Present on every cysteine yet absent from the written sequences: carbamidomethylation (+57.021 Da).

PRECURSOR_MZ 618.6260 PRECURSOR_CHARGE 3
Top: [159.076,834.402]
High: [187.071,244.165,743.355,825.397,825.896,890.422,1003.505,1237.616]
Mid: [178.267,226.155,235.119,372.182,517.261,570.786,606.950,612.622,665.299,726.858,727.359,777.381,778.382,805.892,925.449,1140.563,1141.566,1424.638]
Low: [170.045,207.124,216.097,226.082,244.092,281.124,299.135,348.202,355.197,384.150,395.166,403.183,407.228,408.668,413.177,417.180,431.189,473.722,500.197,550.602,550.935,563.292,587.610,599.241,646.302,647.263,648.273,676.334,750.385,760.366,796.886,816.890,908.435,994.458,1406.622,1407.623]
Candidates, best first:
  GEGGTTNPHIFPEGSEPK (99%)
Calculated monoisotopic mass: 1852.8592 Da | Intensity explained: 82%
Peaks accounted for: a2 at 159.076; b2 at 187.071; int. PH-CO at 207.124; a3 at 216.097; b3-H2O at 226.082; y2-H2O at 226.155; int. PH at 235.119; b3 at 244.092; y2 at 244.165; int. PHI at 348.202; y3-H2O at 355.197; y7²⁺ at 372.182; b5-H2O at 384.150; b9-H2O²⁺ at 417.180; int. FPEG at 431.189; b10-H2O²⁺ at 473.722; int. PEGSE at 500.197; y5 at 517.261; y10²⁺ at 570.786; b7-H2O at 599.241; parent-H2O³⁺ at 612.622; y6 at 646.302; y12²⁺ at 676.334; y13²⁺ at 726.858; y13²⁺ isotope at 727.359; y7 at 743.355; y14²⁺ at 777.381; y15-H2O²⁺ at 796.886; y15²⁺ at 805.892; y16-H2O²⁺ at 825.397; y16-NH3²⁺ at 825.896; y16²⁺ at 834.402; y8 at 890.422; y9 at 1003.505; y10 at 1140.563; y10 isotope at 1141.566; y11 at 1237.616

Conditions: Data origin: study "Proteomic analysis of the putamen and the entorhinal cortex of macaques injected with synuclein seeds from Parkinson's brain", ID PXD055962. Putamen and entorhinal cortex patches lysed in RIPA; 5 µg protein short SDS-PAGE, in-gel trypsin digestion, peptide extraction; label-free LC-MS/MS on Orbitrap Fusion Lumos. Recorded for this sample: organism: Papio (baboon). Proteolytic enzyme: trypsin. Fragmentation: HCD; instrument: Orbitrap Fusion Lumos.